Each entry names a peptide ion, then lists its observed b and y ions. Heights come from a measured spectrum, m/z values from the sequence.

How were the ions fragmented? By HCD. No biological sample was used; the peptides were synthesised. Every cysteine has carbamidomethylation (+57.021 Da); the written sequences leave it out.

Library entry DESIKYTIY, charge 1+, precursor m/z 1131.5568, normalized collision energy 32
* Masse 245.077 Int. 49 <b2>
* Masse 295.165 Int. 4 <y2>
* Masse 332.109 Int. 100 <b3>
* Masse 445.193 Int. 18 <b4>
* Masse 559.276 Int. 2 <y4>
* Masse 573.288 Int. 7 <b5>
* Masse 687.371 Int. 21 <y5>
* Masse 736.351 Int. 55 <b6>
* Masse 800.455 Int. 2 <y6>
* Masse 837.399 Int. 25 <b7>
* Masse 950.483 Int. 5 <b8>

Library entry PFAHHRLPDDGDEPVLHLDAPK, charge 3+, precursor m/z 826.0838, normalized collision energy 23
* Masse 147.113 Int. 12 <y1>
* Masse 244.166 Int. 37 <y2>
* Masse 315.203 Int. 33 <y3>
* Masse 316.166 Int. 12 <b3>
* Masse 430.230 Int. 24 <y4>
* Masse 453.224 Int. 18 <b4>
* Masse 495.293 Int. 24 <y9^2+>
* Masse 536.278 Int. 33 <b9^2+>
* Masse 559.814 Int. 14 <y10^2+>
* Masse 593.791 Int. 100 <b10^2+>
* Masse 622.302 Int. 10 <b11^2+>
* Masse 679.815 Int. 61 <b12^2+>
* Masse 744.337 Int. 88 <b13^2+>
* Masse 809.391 Int. 25 <y15^2+>
* Masse 842.397 Int. 16 <b15^2+>
* Masse 859.469 Int. 12 <b7>
* Masse 898.939 Int. 12 <b16^2+>
* Masse 943.984 Int. 35 <y17^2+>
* Masse 967.469 Int. 20 <b17^2+>
* Masse 989.578 Int. 39 <y9>
* Masse 1012.513 Int. 57 <y18^2+>
* Masse 1024.011 Int. 14 <b18^2+>
* Masse 1081.043 Int. 27 <y19^2+>
* Masse 1081.524 Int. 88 <b19^2+>
* Masse 1116.561 Int. 24 <y20^2+>
* Masse 1117.043 Int. 78 <b20^2+>
* Masse 1118.620 Int. 24 <y10>
* Masse 1290.669 Int. 45 <y12>
* Masse 1358.624 Int. 16 <b12>
* Masse 1405.696 Int. 14 <y13>

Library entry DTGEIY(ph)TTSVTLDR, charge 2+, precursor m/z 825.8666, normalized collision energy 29
* Masse 175.119 Int. 9 <y1>
* Masse 217.082 Int. 11 <b2>
* Masse 274.103 Int. 5 <b3>
* Masse 290.146 Int. 8 <y2>
* Masse 403.146 Int. 39 <b4>
* Masse 403.230 Int. 7 <y3>
* Masse 504.278 Int. 39 <y4>
* Masse 516.230 Int. 9 <b5>
* Masse 603.346 Int. 12 <y5>
* Masse 624.797 Int. 33 <y10^2+>
* Masse 690.378 Int. 25 <y6>
* Masse 717.829 Int. 4 <y12^2+>
* Masse 759.260 Int. 5 <b6>
* Masse 768.353 Int. 1 <y13^2+>
* Masse 791.426 Int. 26 <y7>
* Masse 860.307 Int. 2 <b7>
* Masse 892.473 Int. 51 <y8>
* Masse 1135.503 Int. 100 <y9>
* Masse 1248.587 Int. 39 <y10>
* Masse 1434.651 Int. 5 <y12>

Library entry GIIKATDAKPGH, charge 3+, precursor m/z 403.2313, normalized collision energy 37
* Masse 155.579 Int. 2 <y3^2+>
* Masse 156.077 Int. 75 <y1>
* Masse 171.113 Int. 9 <b2>
* Masse 213.098 Int. 32 <y2>
* Masse 219.627 Int. 2 <y4^2+>
* Masse 255.145 Int. 5 <y5^2+>
* Masse 284.197 Int. 2 <b3>
* Masse 310.151 Int. 100 <y3>
* Masse 312.659 Int. 1 <y6^2+>
* Masse 363.182 Int. 3 <y7^2+>
* Masse 398.701 Int. 2 <y8^2+>
* Masse 438.246 Int. 9 <y4>
* Masse 462.749 Int. 8 <y9^2+>
* Masse 483.329 Int. 5 <b5>
* Masse 509.283 Int. 10 <y5>
* Masse 624.310 Int. 7 <y6>
* Masse 699.404 Int. 2 <b7>
* Masse 725.358 Int. 9 <y7>
* Masse 796.395 Int. 13 <y8>

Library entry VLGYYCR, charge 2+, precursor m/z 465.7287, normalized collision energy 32
* Masse 175.119 Int. 6 <y1>
* Masse 213.160 Int. 11 <b2>
* Masse 270.181 Int. 3 <b3>
* Masse 331.142 Int. 1 <y4^2+>
* Masse 335.150 Int. 3 <y2>
* Masse 498.213 Int. 11 <y3>
* Masse 661.276 Int. 8 <y4>
* Masse 718.298 Int. 100 <y5>
* Masse 831.382 Int. 17 <y6>

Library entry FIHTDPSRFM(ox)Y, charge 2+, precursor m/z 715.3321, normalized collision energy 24
* Masse 182.081 Int. 2 <y1>
* Masse 261.160 Int. 3 <b2>
* Masse 329.117 Int. 2 <y2>
* Masse 398.219 Int. 28 <b3>
* Masse 476.185 Int. 2 <y3>
* Masse 499.266 Int. 9 <b4>
* Masse 585.256 Int. 100 <y9^2+>
* Masse 614.293 Int. 30 <b5>
* Masse 624.795 Int. 15 <b10^2+>
* Masse 641.798 Int. 6 <y10^2+>
* Masse 719.318 Int. 1 <y5>
* Masse 816.371 Int. 44 <y6>
* Masse 931.398 Int. 16 <y7>
* Masse 954.479 Int. 2 <b8>
* Masse 1032.446 Int. 30 <y8>
* Masse 1101.548 Int. 2 <b9>
* Masse 1169.504 Int. 9 <y9>